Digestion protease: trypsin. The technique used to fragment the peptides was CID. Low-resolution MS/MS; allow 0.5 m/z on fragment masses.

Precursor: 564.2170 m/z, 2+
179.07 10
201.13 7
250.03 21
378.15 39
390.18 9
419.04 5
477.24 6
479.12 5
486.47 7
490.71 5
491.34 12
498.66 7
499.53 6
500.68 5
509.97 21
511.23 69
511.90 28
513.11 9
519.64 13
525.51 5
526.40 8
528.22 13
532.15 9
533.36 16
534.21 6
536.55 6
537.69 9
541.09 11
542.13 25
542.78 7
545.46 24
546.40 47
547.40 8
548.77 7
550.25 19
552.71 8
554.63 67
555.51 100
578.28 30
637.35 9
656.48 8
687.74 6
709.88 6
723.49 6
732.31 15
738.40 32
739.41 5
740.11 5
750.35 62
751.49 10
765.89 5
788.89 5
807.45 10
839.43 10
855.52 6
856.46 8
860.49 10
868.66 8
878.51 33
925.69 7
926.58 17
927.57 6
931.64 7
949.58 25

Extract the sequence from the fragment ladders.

Precursor m/z 564.2170 at 2+ works out to 1126.419 Da neutral mass.

y series read C-terminus first; origin at water plus a proton (19.018):
y1 179.07: +160.05 = C(+57.02)
y2 250.03: +70.96 = A
y ion 378.15: +128.12 = possibly K/Q, or A + G (order not shown)
y ion 491.34: +113.19 = L/I
y ion 578.28: +86.94 = S
y ion 738.40: +160.12 = C(+57.02)
y ion 839.43: +101.03 = T
Delta (MH+ - last y): 288.00 = possibly C(+57.02) + K/Q (order not shown)

Take a proton (1.007) as the start and read the b series from the N-terminus:
b ion 390.18: +389.17 = an open gap
b ion 550.25: +160.07 = C(+57.02)
b ion 637.35: +87.10 = S
b ion 750.35: +113.00 = L/I
b ion 807.45: +57.10 = G
b ion 878.51: +71.06 = A
b ion 949.58: +71.07 = A
(MH+ - H2O) less the final b ion: 159.84 = C(+57.02)

Result: [288.00]TC[+57.0215]SLGAAC[+57.0215], incomplete where a mass is shown. Leu and Ile weigh the same, so both are written L.

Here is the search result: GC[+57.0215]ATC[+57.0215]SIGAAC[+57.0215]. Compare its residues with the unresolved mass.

- GC[+57.0215]A: calculated 288.089, observed 288.00
The whole peptide comes to 1126.421 Da, against 1126.419 measured.

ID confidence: 0.99
Identified fragments:
* 555.51 = parent-H2O²⁺
* 750.35 = b7
* 378.15 = y4
* 878.51 = b9
* 738.40 = y7
* 578.28 = y6
* 949.58 = b10
* 250.03 = y2
* 550.25 = b5
* 732.31 = b7-H2O
* 491.34 = y5
* 807.45 = b8
* 839.43 = y8
* 751.49 = b7 M+1
* 179.07 = y1
* 860.49 = b9-H2O
* 637.35 = b6
* 532.15 = b5-H2O
* 390.18 = b4
* 739.41 = y7 M+1